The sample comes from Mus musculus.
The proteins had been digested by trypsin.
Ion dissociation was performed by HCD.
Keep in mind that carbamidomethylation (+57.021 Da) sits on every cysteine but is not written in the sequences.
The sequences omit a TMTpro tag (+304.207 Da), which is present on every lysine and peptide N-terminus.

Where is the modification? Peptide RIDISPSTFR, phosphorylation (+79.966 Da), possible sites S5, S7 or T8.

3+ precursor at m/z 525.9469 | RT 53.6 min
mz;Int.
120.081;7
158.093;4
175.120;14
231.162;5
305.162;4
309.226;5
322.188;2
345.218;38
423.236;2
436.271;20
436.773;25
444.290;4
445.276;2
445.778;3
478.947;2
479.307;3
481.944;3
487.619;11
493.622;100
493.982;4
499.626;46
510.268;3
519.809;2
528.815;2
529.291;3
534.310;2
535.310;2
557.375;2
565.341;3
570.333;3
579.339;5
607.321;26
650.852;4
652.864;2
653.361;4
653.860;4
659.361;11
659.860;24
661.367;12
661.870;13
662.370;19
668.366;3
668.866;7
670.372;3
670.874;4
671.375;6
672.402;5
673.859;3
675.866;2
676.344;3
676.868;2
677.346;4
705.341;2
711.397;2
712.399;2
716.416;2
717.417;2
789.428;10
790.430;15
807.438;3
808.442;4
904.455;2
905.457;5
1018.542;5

The observation of y4 at 510.268 and y5 at 607.321 is consistent with S5 and inconsistent with S7. The evidence from y3 at 423.236, y4 at 510.268 and y5 at 607.321 fits S5 and not T8. S5 is the site: RIDIS(+79.97)PSTFR.

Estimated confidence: high
What each peak is: 175.120 y1, 322.188 y2, 423.236 y3, 510.268 y4, 607.321 y5, 231.162 b1++, 345.218 b3++, 158.093 y1-NH3, 305.162 y2-NH3, 676.344 y6-H3PO4, 789.428 y7-H3PO4, 904.455 y8-H3PO4, 557.375 b2-NH3, 672.402 b3-NH3, 436.271 b5-H3PO4++, 120.081 imm(F)